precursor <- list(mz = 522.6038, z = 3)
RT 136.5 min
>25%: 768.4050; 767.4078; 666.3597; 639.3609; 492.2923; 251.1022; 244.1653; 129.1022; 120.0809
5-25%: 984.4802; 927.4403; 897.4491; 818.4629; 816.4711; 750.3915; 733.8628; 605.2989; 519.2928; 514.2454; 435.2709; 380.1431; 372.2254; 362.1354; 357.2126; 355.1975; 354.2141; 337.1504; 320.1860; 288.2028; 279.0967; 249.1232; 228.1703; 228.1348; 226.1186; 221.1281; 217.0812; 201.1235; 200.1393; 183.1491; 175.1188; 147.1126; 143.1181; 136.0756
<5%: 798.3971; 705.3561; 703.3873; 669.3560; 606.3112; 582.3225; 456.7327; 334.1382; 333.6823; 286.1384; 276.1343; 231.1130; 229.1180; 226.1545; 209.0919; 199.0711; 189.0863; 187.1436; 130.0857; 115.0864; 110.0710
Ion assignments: imm. F 120.0809, y1 175.1188, b2 228.1703, y2 288.2028, y5^2 320.1860, EFG internal 334.1382, KEP internal 355.1975, b3 357.2126, y3 435.2709, y4 492.2923, b5 582.3225, y10^2 605.2989, y5 639.3609, b6 669.3560, y12^2 733.8628, y6-H2O 750.3915, y6 768.4050, b7 798.3971, y7 897.4491, b8 927.4403, y8 984.4802
What it could be:
#1 VKEPQSEEFGFLR	near certain
Molecular formula: C71H108N18O22; Explained intensity: 39%; Measured neutral mass: 1564.790 Da

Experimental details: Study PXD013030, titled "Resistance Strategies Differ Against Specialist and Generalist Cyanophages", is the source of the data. Conditions of this sample: organism: Synechococcus; treatment: uninfected. The peptides result from digestion with trypsin. The instrument in this experiment was Q Exactive; ions were fragmented by HCD.